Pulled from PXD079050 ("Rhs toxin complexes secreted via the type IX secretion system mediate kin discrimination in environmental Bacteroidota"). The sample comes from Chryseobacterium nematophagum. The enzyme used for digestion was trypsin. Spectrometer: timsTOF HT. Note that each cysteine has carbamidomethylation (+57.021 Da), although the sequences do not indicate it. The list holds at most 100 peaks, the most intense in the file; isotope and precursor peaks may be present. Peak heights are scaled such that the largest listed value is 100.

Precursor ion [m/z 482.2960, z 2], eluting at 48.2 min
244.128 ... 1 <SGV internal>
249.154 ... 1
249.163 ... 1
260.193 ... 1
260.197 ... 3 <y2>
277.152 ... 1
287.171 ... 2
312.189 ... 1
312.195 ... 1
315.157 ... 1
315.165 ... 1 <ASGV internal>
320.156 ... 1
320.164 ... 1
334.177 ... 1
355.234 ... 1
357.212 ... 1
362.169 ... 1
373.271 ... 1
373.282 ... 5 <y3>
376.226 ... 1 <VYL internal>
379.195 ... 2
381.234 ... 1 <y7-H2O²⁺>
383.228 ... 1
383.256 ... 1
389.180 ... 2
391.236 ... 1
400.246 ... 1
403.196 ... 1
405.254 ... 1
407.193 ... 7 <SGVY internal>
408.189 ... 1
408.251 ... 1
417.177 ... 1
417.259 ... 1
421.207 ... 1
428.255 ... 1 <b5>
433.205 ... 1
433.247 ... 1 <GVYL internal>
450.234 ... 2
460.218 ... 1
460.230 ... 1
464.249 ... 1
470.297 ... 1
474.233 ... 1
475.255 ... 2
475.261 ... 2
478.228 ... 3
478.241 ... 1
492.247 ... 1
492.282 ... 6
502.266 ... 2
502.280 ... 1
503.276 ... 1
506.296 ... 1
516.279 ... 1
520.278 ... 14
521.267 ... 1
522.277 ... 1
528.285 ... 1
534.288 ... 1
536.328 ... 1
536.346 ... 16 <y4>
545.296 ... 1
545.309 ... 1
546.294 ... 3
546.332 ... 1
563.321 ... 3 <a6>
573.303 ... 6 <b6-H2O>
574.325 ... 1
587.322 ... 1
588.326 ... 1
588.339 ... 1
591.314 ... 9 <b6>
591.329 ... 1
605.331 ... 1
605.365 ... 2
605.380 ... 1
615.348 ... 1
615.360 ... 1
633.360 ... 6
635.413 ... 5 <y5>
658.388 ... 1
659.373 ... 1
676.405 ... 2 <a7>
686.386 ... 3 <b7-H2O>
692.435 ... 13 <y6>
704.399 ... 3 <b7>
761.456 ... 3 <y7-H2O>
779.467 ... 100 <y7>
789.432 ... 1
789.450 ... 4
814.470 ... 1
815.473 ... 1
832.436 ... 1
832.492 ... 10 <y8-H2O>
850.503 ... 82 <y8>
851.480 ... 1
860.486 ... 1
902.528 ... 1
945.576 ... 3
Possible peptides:
* IASGVYLLK, 99%
Chemical formula: C46H78N10O12
Theoretical neutral mass: 962.5801 Da
Precursor neutral mass: 962.577 Da
Peptide ends: one end was not made by the enzyme
Residues whose order the peaks leave open: L8-K9